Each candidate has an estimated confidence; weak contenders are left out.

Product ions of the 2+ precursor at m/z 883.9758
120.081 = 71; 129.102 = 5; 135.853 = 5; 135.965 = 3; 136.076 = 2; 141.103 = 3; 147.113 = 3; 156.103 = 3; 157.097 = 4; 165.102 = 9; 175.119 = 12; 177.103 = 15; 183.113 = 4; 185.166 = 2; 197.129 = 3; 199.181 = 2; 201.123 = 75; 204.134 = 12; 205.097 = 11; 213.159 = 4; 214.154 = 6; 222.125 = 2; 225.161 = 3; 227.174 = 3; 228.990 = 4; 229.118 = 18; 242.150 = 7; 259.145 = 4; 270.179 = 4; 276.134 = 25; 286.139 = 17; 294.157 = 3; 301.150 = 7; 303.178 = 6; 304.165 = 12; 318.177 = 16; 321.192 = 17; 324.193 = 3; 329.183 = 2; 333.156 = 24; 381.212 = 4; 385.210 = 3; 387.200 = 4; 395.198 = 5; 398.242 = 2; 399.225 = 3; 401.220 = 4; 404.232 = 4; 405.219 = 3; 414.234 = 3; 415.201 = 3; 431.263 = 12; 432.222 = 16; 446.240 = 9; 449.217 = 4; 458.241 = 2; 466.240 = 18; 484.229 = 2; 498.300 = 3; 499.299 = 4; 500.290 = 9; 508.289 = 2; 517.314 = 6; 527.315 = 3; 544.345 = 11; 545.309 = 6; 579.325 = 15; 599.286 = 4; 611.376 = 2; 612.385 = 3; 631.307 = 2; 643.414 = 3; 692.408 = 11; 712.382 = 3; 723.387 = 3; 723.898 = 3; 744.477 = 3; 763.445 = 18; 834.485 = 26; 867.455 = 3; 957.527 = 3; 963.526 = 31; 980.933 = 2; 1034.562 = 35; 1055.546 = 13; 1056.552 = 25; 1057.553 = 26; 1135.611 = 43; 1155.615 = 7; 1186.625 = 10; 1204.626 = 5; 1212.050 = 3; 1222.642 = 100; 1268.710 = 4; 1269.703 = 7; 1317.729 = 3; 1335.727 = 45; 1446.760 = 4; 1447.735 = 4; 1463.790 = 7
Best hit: VGFQLSTAEAALLYQR
Probability: 0.99
Chemical formula: C80H127N21O24
Monoisotopic mass: 1765.9363 Da
Neutral mass: 1765.937 Da
Order not shown by the fragments: V1-G2
Matched peaks:
imm(F) 120.081
a2 129.102
imm(Y) 136.076
b2 157.097
y1 175.119
internal GF-CO 177.103
internal LS-H2O 183.113
internal LL-CO 199.181
internal LS 201.123
internal GF 205.097
internal QL-CO 214.154
internal LL 227.174
internal QL 242.150
internal FQ 276.134
y2 303.178
b3 304.165
internal QLS 329.183
internal GFQ 333.156
internal EAAL 385.210
a4 404.232
b4-NH3 415.201
b4 432.222
internal GFQL 446.240
y3-NH3 449.217
y3 466.240
a5 517.314
b5 545.309
y4 579.325
y5 692.408
y13-H2O 2+ 723.387
y6 763.445
y7 834.485
y8 963.526
y9 1034.562
y10 1135.611
y11-H2O 1204.626
y11 1222.642
y12 1335.727
b14-H2O 1446.760
b14-NH3 1447.735
y13 1463.790
Another precursor seems to contribute: LGVEVLVPENGQEIRL, 2+, precursor 883.00. Ions: b3 270.179, b4 399.225, b6 611.376, y9 1055.546

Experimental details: Recorded for this sample: organism: Metallosphaera javensis; material: whole cells; treatment: none (host monoculture). Proteins were subjected to digestion with trypsin. Instrument: Orbitrap Exploris 480; fragmentation: HCD.